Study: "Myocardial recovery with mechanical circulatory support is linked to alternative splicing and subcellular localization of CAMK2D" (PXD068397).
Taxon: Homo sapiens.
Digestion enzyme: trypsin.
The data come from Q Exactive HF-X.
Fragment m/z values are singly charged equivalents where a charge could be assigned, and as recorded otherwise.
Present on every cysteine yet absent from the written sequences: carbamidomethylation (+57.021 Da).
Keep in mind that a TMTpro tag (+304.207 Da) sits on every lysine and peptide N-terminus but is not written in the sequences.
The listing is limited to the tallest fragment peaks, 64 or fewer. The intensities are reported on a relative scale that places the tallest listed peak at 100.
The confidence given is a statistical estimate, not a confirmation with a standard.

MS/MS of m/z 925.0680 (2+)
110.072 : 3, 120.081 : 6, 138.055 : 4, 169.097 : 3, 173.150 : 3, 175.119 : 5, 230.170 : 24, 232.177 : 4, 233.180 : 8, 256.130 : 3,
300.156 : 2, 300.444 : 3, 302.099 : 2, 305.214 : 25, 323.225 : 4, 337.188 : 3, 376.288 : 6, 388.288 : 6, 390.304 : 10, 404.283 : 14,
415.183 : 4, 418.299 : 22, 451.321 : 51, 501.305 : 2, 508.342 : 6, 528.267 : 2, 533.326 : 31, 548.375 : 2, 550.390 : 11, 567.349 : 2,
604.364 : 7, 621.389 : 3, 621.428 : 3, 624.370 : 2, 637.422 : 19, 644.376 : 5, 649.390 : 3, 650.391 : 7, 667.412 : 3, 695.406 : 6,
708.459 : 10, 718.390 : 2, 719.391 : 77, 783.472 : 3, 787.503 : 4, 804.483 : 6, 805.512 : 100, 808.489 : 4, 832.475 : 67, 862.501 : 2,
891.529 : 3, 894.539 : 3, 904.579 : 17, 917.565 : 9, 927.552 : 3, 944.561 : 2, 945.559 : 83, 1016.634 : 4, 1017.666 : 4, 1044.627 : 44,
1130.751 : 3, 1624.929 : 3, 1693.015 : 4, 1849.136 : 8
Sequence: LDADLLVPASVK
Confidence: 99%
Modifications: only the fixed ones
Chemical formula: C72[13C]14H147N15[15N]4O24
Precursor error: -0.2 ppm
Protein: PH-interacting protein (PHIP, Q8WWQ0)
Position in protein: 1725-1736
Species: Homo sapiens
Neutral mass: 1848.121 Da
Order taken from the database: none
Peaks accounted for: 451.321 y1, 550.390 y2, 637.422 y3, 708.459 y4, 805.512 y5, 904.579 y6, 1017.666 y7, 1130.751 y8, 418.299 b1, 533.326 b2, 604.364 b3, 719.391 b4, 832.475 b5, 945.559 b6, 1044.627 b7, 787.503 y5-H2O, 650.391 y10-NH3^2, 927.552 b6-H2O, 390.304 a1, 804.483 a5, 917.565 a6, 1016.634 a7, 1849.136 p, 169.097 int. PA, 256.130 int. PAS, 300.156 int. ADL, 302.099 int. DAD, 415.183 int. DADL, 305.214 intact tag